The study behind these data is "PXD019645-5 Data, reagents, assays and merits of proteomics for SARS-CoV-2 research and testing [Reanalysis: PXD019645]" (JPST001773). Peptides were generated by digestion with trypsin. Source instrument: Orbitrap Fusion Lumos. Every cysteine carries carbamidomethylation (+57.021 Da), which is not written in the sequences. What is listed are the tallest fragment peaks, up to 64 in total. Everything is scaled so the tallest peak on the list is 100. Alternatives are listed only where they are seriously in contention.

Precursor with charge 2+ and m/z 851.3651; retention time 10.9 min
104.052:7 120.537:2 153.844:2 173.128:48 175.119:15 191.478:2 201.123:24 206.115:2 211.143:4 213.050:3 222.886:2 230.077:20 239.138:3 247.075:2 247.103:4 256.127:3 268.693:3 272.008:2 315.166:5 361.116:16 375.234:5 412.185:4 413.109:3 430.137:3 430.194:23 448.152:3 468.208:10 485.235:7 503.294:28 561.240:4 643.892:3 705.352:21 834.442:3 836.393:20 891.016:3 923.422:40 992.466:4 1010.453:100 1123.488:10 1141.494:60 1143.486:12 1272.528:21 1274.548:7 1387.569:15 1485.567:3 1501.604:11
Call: SINDMMSSMSDQTVR (0.99)
PTMs: none | Mass error: -0.7 ppm | Intensity explained: 84% | Backbone bonds with an ion: 11 of 14 | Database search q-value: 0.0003
Peaks accounted for:
Imm-M	104.052
a2	173.128
y1	175.119
b2	201.123
internal ND	230.077
internal DM	247.075
b3	315.166
internal NDM	361.116
y3	375.234
b4-H2O	412.185
b4	430.194
y4	503.294
b5	561.240
y6	705.352
y7	836.393
y8	923.422
y9	1010.453
y10-H2O	1123.488
y10	1141.494
y11	1272.528
y12	1387.569
y13	1501.604